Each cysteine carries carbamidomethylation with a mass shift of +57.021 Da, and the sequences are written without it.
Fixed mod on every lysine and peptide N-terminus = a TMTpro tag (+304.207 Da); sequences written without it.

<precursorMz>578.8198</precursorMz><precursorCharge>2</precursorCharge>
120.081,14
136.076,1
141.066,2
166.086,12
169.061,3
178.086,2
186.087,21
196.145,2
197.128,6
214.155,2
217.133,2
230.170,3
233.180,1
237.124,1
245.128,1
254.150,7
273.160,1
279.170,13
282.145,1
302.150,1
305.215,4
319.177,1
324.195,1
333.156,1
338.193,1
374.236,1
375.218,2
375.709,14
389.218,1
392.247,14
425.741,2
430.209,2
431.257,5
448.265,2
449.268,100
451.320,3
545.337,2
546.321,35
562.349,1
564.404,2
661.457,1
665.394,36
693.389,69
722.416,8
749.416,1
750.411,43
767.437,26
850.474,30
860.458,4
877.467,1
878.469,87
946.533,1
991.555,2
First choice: SGPFGQIF
Conf.: low
Competing matches: SGPFGQLF - low
Measured neutral mass: 1155.625 Da
Ion assignments (top candidate):
166.09 → y1
279.17 → y2
392.25 → b1
449.27 → b2
546.32 → b3
693.39 → b4
750.41 → b5
878.47 → b6
991.56 → b7
389.22 → y3-H2O
431.26 → b2-H2O
860.46 → b6-H2O
665.39 → a4
722.42 → a5
850.47 → a6
186.09 → int GQ
217.13 → int PF-CO
245.13 → int PF
302.15 → int GPF
333.16 → int FGQ
430.21 → int PFGQ
120.08 → imm(F)
305.22 → intact tag

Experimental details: Source organism: Rattus norvegicus. The sample: material: hippocampus; time: young adult (8 weeks old at start); tmt mix: ethanol gavage and water gavage rats; fraction: 10. Proteins were subjected to digestion with trypsin. The peptides were measured on Q Exactive HF.